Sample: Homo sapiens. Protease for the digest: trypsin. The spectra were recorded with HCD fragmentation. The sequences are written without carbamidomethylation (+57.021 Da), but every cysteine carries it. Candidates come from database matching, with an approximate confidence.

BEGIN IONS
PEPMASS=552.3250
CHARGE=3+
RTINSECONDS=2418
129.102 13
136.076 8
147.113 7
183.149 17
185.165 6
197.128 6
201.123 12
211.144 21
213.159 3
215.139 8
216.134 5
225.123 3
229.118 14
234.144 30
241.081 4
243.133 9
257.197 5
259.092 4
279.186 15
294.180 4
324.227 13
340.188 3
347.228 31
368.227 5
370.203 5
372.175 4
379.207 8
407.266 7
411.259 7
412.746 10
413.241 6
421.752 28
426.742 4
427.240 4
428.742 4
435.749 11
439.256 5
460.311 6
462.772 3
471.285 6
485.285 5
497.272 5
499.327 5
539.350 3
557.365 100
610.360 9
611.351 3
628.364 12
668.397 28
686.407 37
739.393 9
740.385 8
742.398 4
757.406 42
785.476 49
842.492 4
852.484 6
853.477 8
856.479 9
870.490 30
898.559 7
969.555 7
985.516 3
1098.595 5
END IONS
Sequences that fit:
- KKELEEIVQ[Deamidated]PIISK | confident, 99%
Theoretical neutral mass: 1653.9553 Da
Mass error: -1.3 ppm
Share of listed intensity explained: 85%
Bond coverage: 11 of 13
Protein: Endoplasmic reticulum chaperone BiP (HSPA5, P11021)
Residues the ladder does not order: E3-L4
Peak labels: 129.102 is b2(2+) | 147.113 is y1 | 183.149 is internal PI-28 | 185.165 is internal IV-28 | 201.123 is internal IS | 211.144 is internal PI | 213.159 is internal IV | 215.139 is internal EL-28 | 216.134 is y2-18 | 225.123 is internal EL-18 | 229.118 is internal VQ[Deamidated] | 234.144 is y2 | 241.081 is internal EE-18 | 243.133 is internal EL | 257.197 is b2 | 259.092 is internal EE | 279.186 is y5(2+) | 324.227 is internal PII | 340.188 is internal Q[Deamidated]PI | 347.228 is y3 | 368.227 is b3-18 | 370.203 is b6-18(2+) | 372.175 is internal ELE | 379.207 is b6(2+) | 411.259 is internal PIIS | 426.742 is b7-18(2+) | 427.240 is b7-17(2+) | 435.749 is b7(2+) | 439.256 is internal IVQ[Deamidated]P | 460.311 is y4 | 485.285 is b8(2+) | 499.327 is b4 | 539.350 is y5-18 | 557.365 is y5 | 610.360 is b5-18 | 628.364 is b5 | 668.397 is y6-18 | 686.407 is y6 | 739.393 is b6-18 | 740.385 is b6-17 | 757.406 is b6 | 785.476 is y7 | 842.492 is a7 | 852.484 is b7-18 | 870.490 is b7 | 898.559 is y8 | 969.555 is b8 | 1098.595 is b9